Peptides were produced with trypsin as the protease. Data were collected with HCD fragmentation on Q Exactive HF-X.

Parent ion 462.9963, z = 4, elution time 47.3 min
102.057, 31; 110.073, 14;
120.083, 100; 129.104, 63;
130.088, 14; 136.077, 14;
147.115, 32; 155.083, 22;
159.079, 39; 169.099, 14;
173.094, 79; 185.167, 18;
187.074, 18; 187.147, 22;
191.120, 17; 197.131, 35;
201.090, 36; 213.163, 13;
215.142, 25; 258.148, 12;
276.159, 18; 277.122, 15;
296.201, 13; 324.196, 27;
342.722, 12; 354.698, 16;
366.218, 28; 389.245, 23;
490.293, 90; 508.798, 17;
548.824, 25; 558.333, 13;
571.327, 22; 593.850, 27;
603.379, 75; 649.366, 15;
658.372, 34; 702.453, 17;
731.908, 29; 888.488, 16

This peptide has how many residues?
Its length is 17 residues.

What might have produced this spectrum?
{"AEDAFEAVKDGVDNLKK": "99%"}

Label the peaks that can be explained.
| m/z | ion |
|---|---|
| 102.057 | immonium E |
| 120.083 | immonium F |
| 129.104 | y1-H2O |
| 130.088 | y1-NH3 |
| 147.115 | y1 |
| 173.094 | a2 |
| 201.090 | b2 |
| 508.798 | y9^2+ |
| 558.333 | y10^2+ |
| 593.850 | y11^2+ |
| 649.366 | y12-H2O^2+ |
| 658.372 | y12^2+ |
| 731.908 | y13^2+ |
| 888.488 | y8 |

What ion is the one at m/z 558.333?
Peak m/z 558.333 -> y10^2+: the last 10 residues (VKDGVDNLKK), charge 2+.

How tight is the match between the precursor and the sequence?
Theoretical m/z 462.9889; mass error +16.0 ppm.

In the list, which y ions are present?
y1, y8, y9, y10, y11, y12 and y13.